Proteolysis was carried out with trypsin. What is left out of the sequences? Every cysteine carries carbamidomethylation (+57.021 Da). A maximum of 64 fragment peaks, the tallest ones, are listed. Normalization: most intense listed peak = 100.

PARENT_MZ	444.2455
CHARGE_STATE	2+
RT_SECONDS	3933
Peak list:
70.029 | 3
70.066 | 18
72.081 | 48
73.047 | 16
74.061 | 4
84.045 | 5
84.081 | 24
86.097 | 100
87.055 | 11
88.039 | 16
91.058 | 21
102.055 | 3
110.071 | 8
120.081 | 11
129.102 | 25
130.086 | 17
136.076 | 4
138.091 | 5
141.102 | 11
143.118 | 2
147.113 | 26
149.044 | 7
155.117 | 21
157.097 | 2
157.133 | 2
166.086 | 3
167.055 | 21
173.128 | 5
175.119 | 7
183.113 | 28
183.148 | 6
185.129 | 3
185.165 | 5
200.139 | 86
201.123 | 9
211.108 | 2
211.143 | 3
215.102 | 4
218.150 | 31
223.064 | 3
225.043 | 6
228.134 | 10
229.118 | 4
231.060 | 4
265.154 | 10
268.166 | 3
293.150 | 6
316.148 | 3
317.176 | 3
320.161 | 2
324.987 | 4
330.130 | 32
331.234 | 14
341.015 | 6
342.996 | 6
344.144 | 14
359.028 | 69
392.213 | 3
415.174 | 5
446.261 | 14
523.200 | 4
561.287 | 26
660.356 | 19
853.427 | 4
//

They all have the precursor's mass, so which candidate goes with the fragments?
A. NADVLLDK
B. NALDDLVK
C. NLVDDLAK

Pick C, NLVDDLAK. Matched b and y ions stand at 1 for A, 1 for B and 7 for C.

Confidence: 99%
Fragment assignments: {"imm V": 72.08, "imm K-NH3": 84.08, "imm L/I": 86.10, "a1": 87.06, "imm D": 88.04, "y1-H2O": 129.10, "y1-NH3": 130.09, "y1": 147.11, "internal LA-CO": 157.13, "internal LA": 185.13, "a2": 200.14, "y2-NH3": 201.12, "b2-NH3": 211.11, "internal VD": 215.10, "y2": 218.15, "b2": 228.13, "internal DL": 229.12, "internal DD": 231.06, "internal VDD": 330.13, "y3": 331.23, "internal DDL": 344.14, "y4": 446.26, "y5": 561.29, "y6": 660.36}